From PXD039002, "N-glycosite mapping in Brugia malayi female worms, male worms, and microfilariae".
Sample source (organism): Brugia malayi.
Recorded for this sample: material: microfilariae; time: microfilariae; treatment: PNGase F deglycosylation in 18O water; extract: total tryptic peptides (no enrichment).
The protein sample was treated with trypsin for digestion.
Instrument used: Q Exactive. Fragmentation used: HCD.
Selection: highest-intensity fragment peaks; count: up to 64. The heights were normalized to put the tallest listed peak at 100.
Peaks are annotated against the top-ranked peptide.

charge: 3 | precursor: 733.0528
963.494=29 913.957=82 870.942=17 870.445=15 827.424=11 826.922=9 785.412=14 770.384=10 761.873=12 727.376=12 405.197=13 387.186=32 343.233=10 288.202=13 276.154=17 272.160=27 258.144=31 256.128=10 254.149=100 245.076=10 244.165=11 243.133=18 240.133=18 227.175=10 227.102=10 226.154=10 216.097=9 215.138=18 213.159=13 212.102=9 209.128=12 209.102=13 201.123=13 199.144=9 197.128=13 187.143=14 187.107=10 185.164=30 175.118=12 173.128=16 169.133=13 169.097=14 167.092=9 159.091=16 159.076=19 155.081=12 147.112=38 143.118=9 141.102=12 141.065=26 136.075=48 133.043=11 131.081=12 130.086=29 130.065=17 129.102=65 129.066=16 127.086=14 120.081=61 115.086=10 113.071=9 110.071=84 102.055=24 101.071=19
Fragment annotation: 101.071 is Q immonium | 102.055 is E immonium | 110.071 is H immonium | 129.102 is y1-H2O | 130.086 is y1-NH3 | 131.081 is a2 | 141.065 is b2-H2O | 147.112 is y1 | 159.076 is b2 | 169.097 is internal-VS-H2O | 173.128 is internal-SI-CO | 185.164 is internal-LV-CO | 187.107 is internal-VS | 187.143 is internal-TL-CO | 197.128 is internal-TL-H2O | 201.123 is internal-SI | 209.102 is internal-HA | 213.159 is internal-LV | 215.138 is internal-TL | 227.175 is internal-LI | 243.133 is internal-IE | 244.165 is a3 | 245.076 is internal-DE | 254.149 is b3-H2O | 258.144 is y2-H2O | 272.160 is b3 | 276.154 is y2 | 387.186 is y3-H2O | 405.197 is y3 | 727.376 is parent-NH3^3 | 761.873 is y14-NH3^2 | 770.384 is y14^2 | 826.922 is y15^2 | 827.424 is y15^2 iso1 | 870.445 is y16^2 | 870.942 is y16^2 iso1 | 913.957 is y17^2 | 963.494 is y18^2
Likeliest peptide: GTLVSSIQGLHADESALIEEK (90%)
Modified residues: none
Calculated mass: 2196.1274 Da
Precursor error: +4.2 ppm
Intensity explained: 70%
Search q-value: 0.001
Observed mass: 2196.137 Da